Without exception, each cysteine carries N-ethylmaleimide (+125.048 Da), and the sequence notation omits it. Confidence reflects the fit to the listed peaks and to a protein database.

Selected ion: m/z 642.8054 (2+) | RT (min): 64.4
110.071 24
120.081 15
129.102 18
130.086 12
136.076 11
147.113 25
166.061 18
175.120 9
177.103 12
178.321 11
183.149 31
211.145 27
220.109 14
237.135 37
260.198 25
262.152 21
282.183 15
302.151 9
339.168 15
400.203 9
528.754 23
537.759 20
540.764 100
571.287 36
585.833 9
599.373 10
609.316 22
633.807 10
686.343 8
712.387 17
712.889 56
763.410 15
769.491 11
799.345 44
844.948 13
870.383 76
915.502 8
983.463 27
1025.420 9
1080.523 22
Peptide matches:
1. GFPLACPPDSR - 99%
Modifications: only the fixed ones | Monoisotopic mass: 1283.5969 Da | Error: -0.5 ppm | Bond coverage: 7 of 10 | Observed mass: 1283.596 Da | Order not shown by the fragments: G1-F2, P7-D9
Annotation: {"120.081": "immonium F", "175.120": "y1", "177.103": "a2", "183.149": "int. PL-CO", "211.145": "int. PL", "262.152": "y2", "282.183": "int. PLA", "302.151": "b3", "540.764": "y9^2", "571.287": "y5", "633.807": "parent-H2O^2", "799.345": "y6", "870.383": "y7", "983.463": "y8", "1080.523": "y9"}

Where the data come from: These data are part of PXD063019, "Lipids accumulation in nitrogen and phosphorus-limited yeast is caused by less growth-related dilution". The study covers Yarrowia lipolytica and Rhodotorula toruloides. For digestion, trypsin was used. Frag. method: HCD.